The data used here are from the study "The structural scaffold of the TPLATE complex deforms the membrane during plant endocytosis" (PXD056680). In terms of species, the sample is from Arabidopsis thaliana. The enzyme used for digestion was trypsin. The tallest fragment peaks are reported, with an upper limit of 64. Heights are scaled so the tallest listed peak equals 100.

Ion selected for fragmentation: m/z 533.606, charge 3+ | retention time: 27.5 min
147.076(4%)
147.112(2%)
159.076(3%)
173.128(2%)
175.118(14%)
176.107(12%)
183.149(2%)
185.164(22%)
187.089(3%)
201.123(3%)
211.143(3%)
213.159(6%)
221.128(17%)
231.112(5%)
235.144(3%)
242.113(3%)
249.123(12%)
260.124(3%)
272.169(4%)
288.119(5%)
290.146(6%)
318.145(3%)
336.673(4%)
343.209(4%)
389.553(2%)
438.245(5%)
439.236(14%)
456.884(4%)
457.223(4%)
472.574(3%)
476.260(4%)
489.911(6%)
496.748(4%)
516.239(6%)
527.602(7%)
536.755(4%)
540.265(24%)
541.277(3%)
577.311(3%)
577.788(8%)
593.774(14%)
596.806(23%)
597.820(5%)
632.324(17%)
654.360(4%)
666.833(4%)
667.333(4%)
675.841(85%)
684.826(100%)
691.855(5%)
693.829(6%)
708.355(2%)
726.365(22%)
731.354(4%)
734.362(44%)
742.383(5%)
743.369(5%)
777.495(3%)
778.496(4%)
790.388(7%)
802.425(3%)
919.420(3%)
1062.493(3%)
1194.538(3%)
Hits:
#1 FTSALSDSQYRPAR, 0.90
Mods: none
Molecular formula: C69H107N21O23
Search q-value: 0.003
Protein match: DNA-directed RNA polymerase III subunit 2 (NRPC2, F4KD38)
Species: Arabidopsis thaliana
Precursor neutral mass: 1597.796 Da
Stretches of unproven order: S8-R11, P12-A13
Annotated peaks: internal-SA (159.076) | internal-LS-CO (173.128) | y1 (175.118) | internal-LS (201.123) | a2 (221.128) | b2-H2O (231.112) | internal-TSA-H2O (242.113) | b2 (249.123) | internal-TSA (260.124) | b3-H2O (318.145) | y3 (343.209) | y7 2+ (439.236) | y8 2+ (496.748) | precursor-H2O 3+ (527.602) | y9 2+ (540.265) | y10 2+ (596.806) | y11 2+ (632.324) | y12-H2O 2+ (666.833) | y12-NH3 2+ (667.333) | y12 2+ (675.841) | y13 2+ (726.365) | b9-H2O (919.420) | y9-NH3 (1062.493)